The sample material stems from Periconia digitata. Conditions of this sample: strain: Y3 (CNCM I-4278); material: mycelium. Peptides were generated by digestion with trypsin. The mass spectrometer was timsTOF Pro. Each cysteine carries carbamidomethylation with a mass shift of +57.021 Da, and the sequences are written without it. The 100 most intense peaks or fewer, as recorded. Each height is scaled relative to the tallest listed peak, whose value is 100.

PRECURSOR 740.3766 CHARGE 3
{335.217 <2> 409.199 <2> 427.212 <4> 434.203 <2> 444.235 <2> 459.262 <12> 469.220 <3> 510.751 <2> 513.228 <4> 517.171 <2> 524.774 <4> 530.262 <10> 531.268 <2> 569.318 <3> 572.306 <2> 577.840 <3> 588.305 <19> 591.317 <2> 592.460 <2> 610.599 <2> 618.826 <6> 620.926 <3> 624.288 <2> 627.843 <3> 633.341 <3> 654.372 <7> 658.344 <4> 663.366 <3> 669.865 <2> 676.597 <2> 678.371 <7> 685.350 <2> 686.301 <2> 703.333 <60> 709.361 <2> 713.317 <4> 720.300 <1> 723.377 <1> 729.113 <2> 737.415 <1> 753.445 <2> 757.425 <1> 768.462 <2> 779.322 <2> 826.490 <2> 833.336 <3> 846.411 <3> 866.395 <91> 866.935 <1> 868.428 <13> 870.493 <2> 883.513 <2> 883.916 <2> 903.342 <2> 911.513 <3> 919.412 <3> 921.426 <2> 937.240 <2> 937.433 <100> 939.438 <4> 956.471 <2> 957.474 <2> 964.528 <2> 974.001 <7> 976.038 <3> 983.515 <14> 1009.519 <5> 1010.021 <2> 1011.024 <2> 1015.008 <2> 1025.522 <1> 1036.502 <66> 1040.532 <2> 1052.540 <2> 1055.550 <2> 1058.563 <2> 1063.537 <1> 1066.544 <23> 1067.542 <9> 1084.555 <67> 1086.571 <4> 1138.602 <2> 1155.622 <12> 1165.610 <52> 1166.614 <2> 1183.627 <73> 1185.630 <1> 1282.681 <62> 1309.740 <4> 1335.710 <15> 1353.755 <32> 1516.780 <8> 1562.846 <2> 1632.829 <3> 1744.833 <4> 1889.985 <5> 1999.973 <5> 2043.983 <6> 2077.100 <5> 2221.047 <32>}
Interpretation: SNAGSLKPLDTVVAYDEGNLR [0.99]
Molecular formula: C95H155N27O34; Precursor error: -6.8 ppm; Bonds covered: 14 of 20; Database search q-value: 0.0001; Protein match: NAD(P)-binding protein (PDIGIT_LOCUS2719, A0A9W4XR56); Location: 128-148; Species: Periconia digitata; Specificity: one end was not made by the enzyme; Order not shown by the fragments: S5-L6, P8-D10, G18-R21
Explained peaks:
* 937.433 = y8
* 866.395 = y7
* 1183.627 = b12
* 1084.555 = b11
* 1036.502 = y9
* 1282.681 = b13
* 703.333 = y6
* 1165.610 = b12-18
* 1353.755 = b14
* 1066.544 = y20^2+
* 588.305 = y5
* 1335.710 = b14-18
* 983.515 = b10
* 1155.622 = a12
* 459.262 = y4
* 530.262 = b6
* 1516.780 = b15
* 974.001 = y18^2+
* 618.826 = y11^2+
* 1009.519 = y19^2+
* 1889.985 = y17
* 513.228 = b6-17
* 658.344 = b7
* 633.341 = b13-17^2+
* 469.220 = y8^2+
* 919.412 = y8-18
* 1010.021 = y19^2+ M+1
* 686.301 = y6-17
* 531.268 = b6 M+1
* 1166.614 = b12-18 M+1